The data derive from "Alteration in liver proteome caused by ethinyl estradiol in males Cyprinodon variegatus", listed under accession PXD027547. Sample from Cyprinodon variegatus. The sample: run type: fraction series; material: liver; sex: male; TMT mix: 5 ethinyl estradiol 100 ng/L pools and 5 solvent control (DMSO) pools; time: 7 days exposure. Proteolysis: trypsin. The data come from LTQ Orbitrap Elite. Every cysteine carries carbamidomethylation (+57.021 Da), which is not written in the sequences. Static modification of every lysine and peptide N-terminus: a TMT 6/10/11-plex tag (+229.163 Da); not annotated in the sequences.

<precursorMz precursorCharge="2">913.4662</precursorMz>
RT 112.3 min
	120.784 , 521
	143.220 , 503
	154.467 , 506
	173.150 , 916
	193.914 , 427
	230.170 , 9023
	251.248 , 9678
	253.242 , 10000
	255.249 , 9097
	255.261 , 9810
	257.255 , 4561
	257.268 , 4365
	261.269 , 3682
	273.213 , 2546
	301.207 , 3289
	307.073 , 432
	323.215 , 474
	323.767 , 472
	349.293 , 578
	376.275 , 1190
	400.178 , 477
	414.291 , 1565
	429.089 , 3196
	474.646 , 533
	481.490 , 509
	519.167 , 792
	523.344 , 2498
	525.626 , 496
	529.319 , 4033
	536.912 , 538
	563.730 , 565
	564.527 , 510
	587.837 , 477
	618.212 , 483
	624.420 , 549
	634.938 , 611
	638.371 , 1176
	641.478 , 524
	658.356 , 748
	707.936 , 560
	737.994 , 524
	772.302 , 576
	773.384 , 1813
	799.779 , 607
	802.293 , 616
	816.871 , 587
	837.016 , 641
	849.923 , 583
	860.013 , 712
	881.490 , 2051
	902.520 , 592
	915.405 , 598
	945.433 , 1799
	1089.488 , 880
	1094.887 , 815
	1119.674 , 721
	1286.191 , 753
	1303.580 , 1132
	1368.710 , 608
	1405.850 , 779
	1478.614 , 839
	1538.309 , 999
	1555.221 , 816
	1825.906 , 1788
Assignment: ALDEDGDGSVDFK (near certain)
Mods: only the fixed ones | Calculated monoisotopic mass: 1824.9147 Da | Mass error: +1.7 ppm | From protein: Protein S100 (A0A3Q2DJY3) | Protein positions: 57-69 | Organism: Cyprinodon variegatus | Neutral mass: 1824.918 Da | Residues the ladder does not order: G6-D7, G8-S9
Peak assignments:
y1	376.275
y2	523.344
y3	638.371
y6	881.490
b1	301.207
b2	414.291
b3	529.319
b4	658.356
b5	773.384
b7	945.433
b9	1089.488
b11	1303.580
a1	273.213
cleaved tag	230.170